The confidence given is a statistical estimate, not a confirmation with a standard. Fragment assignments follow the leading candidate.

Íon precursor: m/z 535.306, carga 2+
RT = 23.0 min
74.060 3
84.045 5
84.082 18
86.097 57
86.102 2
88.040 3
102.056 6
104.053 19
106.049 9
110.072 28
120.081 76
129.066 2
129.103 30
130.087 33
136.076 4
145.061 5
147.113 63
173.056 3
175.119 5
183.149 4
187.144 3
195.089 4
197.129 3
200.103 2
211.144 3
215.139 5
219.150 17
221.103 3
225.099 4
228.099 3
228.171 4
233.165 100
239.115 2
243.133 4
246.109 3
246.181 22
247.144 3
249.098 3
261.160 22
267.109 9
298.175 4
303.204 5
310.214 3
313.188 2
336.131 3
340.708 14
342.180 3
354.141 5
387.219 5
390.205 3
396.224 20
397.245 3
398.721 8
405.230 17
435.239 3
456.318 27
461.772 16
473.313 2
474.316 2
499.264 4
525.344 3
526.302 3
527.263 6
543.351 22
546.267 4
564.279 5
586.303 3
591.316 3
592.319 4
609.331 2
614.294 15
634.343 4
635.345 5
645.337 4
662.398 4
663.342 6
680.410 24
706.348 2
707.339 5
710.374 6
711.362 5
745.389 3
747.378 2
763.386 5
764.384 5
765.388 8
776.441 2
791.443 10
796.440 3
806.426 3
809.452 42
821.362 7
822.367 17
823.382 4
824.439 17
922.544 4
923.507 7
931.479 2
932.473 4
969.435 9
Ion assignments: 147.113 y1; 246.181 y2; 456.318 y4; 543.351 y5; 680.410 y6; 340.708 y6^2+; 809.452 y7; 405.230 y7^2+; 922.544 y8; 461.772 y8^2+; 261.160 b2; 390.205 b3; 527.263 b4; 614.294 b5; 824.439 b7; 923.507 b8; 129.103 y1-H2O; 130.087 y1-NH3; 228.171 y2-H2O; 525.344 y5-H2O; 662.398 y6-H2O; 791.443 y7-H2O; 396.224 y7-H2O^2+; 806.426 b7-H2O; 233.165 a2; 499.264 a4; 586.303 a5; 796.440 a7; 526.302 prec-H2O^2+; 183.149 int. PL-CO; 211.144 int. PL; 215.139 int. IE-CO; 225.099 int. HS; 239.115 int. EH-CO; 243.133 int. IE; 249.098 int. EH-H2O; 267.109 int. EH; 298.175 int. SPL; 310.214 int. PLV; 336.131 int. EHS-H2O; 354.141 int. EHS; 397.245 int. SPLV; 435.239 int. HSPL; 84.045 imm. E-H2O; 84.082 imm. K-NH3; 86.097 imm. L/I; 102.056 imm. E; 110.072 imm. H; 120.081 imm. F
Top hit: FIEHSPLVK
ID confidence: almost certain
Runners-up: none
Modifications: none; Elemental formula: C51H80N12O13; Explained intensity: 76%; Bonds covered: 7 of 8; Organism: Photorhabdus laumondii; Observed mass: 1068.597 Da; Cleavage: one end was not made by the enzyme; Order not fixed by the main ion series: P6-L7

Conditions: Biological source: Photorhabdus laumondii. Protein digestion was performed with trypsin. The mass spectrometer used for acquisition was Q Exactive.